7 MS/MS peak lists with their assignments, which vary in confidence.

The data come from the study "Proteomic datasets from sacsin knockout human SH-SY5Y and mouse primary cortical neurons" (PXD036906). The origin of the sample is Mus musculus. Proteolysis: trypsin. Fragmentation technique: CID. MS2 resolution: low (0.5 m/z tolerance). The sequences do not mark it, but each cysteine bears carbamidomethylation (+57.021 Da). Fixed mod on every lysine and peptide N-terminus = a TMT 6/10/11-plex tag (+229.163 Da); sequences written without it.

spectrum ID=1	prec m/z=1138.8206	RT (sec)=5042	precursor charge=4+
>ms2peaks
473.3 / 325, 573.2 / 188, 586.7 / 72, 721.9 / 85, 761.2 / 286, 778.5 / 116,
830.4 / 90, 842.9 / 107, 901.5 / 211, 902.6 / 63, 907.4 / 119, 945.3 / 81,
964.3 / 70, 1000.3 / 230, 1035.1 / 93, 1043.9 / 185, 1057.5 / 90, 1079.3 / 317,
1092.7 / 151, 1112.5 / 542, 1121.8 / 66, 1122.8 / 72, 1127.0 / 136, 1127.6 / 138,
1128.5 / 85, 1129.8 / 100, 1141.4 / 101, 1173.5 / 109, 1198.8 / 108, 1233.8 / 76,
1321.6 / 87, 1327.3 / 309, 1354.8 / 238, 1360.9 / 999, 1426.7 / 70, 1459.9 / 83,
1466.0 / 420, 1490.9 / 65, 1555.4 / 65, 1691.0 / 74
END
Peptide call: DLDENEVERPEEENASANPPSGIEEEAAENGVAKPK picked at isotope +1 (prob. 98%)
Order not shown by the fragments: D1-D3, E4-E6, V7-E8, R9-P10, A15-S16, P20-E25, A27-E29, G31-V32, P35-K36
Ion assignments: 473.3 = y2, 573.2 = b3, 721.9 = y10²⁺, 761.2 = y18³⁺, 778.5 = b11²⁺, 830.4 = y3, 842.9 = b12²⁺, 901.5 = y4, 902.6 = y4+i, 907.4 = b13²⁺, 945.3 = b6, 964.3 = b14²⁺, 1000.3 = b15²⁺ or y15²⁺, 1043.9 = b16²⁺ or y16²⁺, 1057.5 = y6, 1079.3 = b17²⁺, 1092.7 = y17²⁺, 1127.0 = b18-H2O²⁺ or y28³⁺, 1141.4 = y18²⁺, 1173.5 = b8, 1233.8 = y20²⁺, 1327.3 = y33³⁺, 1426.7 = b10, 1490.9 = b25²⁺, 1555.4 = b26²⁺, 1691.0 = b29²⁺

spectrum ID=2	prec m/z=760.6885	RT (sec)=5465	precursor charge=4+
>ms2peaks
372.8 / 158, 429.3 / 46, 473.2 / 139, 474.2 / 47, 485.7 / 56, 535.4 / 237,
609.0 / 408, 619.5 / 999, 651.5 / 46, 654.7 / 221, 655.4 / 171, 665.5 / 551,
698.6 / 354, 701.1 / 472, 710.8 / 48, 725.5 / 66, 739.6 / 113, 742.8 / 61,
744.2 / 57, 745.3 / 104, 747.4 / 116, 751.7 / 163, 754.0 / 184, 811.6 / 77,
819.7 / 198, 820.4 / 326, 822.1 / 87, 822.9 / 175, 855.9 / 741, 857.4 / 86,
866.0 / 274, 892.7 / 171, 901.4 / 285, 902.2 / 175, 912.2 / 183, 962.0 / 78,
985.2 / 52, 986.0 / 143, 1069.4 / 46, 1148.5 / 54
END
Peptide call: ERNDLIVFLADQSAPYFKPK picked at isotope +1 (prob. 99%)
Order not shown by the fragments: E1-D4, D11-Q12, P15-K18, P19-K20
Ion assignments: 372.8 = b4²⁺, 429.3 = b5²⁺, 473.2 = y2, 474.2 = y2+i, 485.7 = b6²⁺, 535.4 = b7²⁺, 609.0 = b8²⁺, 619.5 = y6²⁺, 665.5 = b9²⁺, 698.6 = y8²⁺, 701.1 = b10²⁺, 744.2 = b4, 820.4 = y10²⁺, 822.9 = b12²⁺, 855.9 = y11²⁺, 857.4 = b5, 866.0 = b13²⁺, 892.7 = b14-H2O²⁺, 901.4 = b14²⁺, 912.2 = y12²⁺, 986.0 = y13²⁺, 1069.4 = b7, 1148.5 = y16²⁺

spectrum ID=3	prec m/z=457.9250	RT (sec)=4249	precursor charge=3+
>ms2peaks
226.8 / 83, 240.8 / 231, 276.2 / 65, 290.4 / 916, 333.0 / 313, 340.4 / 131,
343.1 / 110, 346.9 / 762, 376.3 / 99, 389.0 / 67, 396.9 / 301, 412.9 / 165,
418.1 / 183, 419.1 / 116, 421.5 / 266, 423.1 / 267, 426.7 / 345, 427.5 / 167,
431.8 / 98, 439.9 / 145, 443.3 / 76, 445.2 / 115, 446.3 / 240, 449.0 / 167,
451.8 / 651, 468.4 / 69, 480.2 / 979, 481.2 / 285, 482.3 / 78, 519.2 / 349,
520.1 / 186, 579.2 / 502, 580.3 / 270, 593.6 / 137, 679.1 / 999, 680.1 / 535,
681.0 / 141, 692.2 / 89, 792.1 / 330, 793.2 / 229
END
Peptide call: LHVLCTGWR picked at isotope +1 (prob. 99%)
Order not shown by the fragments: G7-R9
Ion assignments: 240.8 = b2²⁺, 290.4 = b3²⁺, 340.4 = y5²⁺, 343.1 = b1, 346.9 = b4²⁺, 396.9 = y6²⁺, 418.1 = y3, 426.7 = b5²⁺, 446.3 = y7²⁺, 451.8 = precursor-H2O³⁺, 468.4 = b6-H2O²⁺, 480.2 = b2, 481.2 = b2+i, 519.2 = y4, 579.2 = b3, 679.1 = y5, 680.1 = y5+i, 692.2 = b4, 792.1 = y6

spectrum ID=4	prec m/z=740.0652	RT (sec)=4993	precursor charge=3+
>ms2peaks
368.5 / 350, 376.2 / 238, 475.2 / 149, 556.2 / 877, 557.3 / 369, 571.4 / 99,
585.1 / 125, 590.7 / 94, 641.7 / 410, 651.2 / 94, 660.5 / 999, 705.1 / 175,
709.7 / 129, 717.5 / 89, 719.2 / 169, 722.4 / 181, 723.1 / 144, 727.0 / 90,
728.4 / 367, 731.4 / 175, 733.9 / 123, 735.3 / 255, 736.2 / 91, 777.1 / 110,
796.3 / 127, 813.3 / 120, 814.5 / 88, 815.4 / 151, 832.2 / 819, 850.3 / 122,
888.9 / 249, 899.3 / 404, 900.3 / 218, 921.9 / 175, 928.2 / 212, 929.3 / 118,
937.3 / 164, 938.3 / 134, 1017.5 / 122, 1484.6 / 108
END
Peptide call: NLVPMDPN(deam)GLSDPYVK (prob. 85%); alternatively N(deam)LVPMDPNGLSDPYVK (prob. 5%)
Order not shown by the fragments: N1-V3, P4-D6, P7-G9, P13-Y14
Ion assignments for the leading candidate: 368.5 = y4²⁺, 376.2 = y1, 475.2 = y2, 556.2 = b3 or b8²⁺, 585.1 = b9²⁺, 641.7 = b10²⁺, 651.2 = y10-H2O²⁺, 660.5 = y10²⁺, 735.3 = y4, 736.2 = y4+i, 832.2 = y13²⁺, 850.3 = y5, 899.3 = b6, 900.3 = b6+i, 921.9 = b15²⁺, 937.3 = y6

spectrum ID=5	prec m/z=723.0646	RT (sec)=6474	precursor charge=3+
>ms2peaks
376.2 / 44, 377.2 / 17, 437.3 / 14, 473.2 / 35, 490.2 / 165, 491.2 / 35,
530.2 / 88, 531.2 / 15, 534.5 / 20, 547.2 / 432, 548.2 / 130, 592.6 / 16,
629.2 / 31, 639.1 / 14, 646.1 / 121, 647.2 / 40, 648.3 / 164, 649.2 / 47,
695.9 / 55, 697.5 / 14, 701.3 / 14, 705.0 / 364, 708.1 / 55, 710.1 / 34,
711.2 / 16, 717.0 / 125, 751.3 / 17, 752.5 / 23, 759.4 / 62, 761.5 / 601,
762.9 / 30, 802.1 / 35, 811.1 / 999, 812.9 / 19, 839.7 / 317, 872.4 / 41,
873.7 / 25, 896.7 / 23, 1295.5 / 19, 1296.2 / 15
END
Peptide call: TYSWDN(deam)AQVILVGNK (prob. 45%); alternatively TYSWDN(deam)AQVLLVGNK (prob. 45%)
Ion assignments for the leading candidate: 376.2 = y1, 473.2 = y2-NH3, 490.2 = y2, 491.2 = y2+i, 530.2 = y3-NH3, 531.2 = y3-NH3+i, 534.5 = b7²⁺, 547.2 = y3, 548.2 = y3+i, 629.2 = y4-NH3, 646.1 = y4, 647.2 = y4+i, 648.3 = b9²⁺, 695.9 = b10-H2O²⁺, 705.0 = b10²⁺, 717.0 = precursor-H2O³⁺, 752.5 = b11-H2O²⁺, 759.4 = y5, 761.5 = b11²⁺, 811.1 = b12²⁺, 839.7 = b13²⁺, 872.4 = y6, 896.7 = b14²⁺, 1295.5 = b9

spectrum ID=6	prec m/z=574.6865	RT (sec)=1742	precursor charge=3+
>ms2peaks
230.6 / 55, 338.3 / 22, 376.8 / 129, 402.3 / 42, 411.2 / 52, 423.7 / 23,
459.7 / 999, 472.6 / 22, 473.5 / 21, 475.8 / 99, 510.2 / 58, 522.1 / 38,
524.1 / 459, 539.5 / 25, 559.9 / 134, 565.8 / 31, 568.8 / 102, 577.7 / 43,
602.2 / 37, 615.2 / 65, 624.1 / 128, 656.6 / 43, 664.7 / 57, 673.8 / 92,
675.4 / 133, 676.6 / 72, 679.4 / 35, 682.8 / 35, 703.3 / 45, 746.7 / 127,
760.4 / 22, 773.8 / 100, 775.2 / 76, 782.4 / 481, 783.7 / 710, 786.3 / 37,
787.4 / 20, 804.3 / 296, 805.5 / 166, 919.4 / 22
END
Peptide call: SKQDEVTVK picked at isotope +1 (prob. 90%)
Order not shown by the fragments: S1-Q3, V6-T7
Ion assignments: 459.7 = b4²⁺, 524.1 = b5²⁺ or y7²⁺, 568.8 = precursor-H2O³⁺, 624.1 = b7²⁺, 673.8 = b8²⁺, 675.4 = y4, 676.6 = y4+i, 804.3 = y5, 805.5 = y5+i, 919.4 = y6

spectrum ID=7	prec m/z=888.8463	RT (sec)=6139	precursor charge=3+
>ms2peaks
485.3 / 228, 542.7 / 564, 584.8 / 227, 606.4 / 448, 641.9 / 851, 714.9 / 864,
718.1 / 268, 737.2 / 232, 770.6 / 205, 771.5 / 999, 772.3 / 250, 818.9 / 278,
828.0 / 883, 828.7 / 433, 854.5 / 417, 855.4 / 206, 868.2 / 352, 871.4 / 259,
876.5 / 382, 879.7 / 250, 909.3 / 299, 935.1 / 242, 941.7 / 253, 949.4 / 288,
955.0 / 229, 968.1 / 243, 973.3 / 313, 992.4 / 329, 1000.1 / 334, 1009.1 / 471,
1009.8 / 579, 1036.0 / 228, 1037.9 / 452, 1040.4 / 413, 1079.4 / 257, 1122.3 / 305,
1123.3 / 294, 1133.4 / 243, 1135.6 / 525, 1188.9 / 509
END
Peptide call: KVIAVDQSEILYQAMDIIR picked at isotope +1 (prob. 99%)
Order not shown by the fragments: K1-V5, Q7-E9, A14-I17, I18-R19
Ion assignments: 485.3 = b5²⁺, 542.7 = b6²⁺, 714.9 = b9²⁺, 718.1 = y6, 771.5 = b10²⁺ or a3, 818.9 = b11-H2O²⁺, 828.0 = b11²⁺, 909.3 = b12²⁺, 973.3 = b13²⁺, 1009.1 = b14²⁺ or y8, 1122.3 = y9, 1188.9 = b17²⁺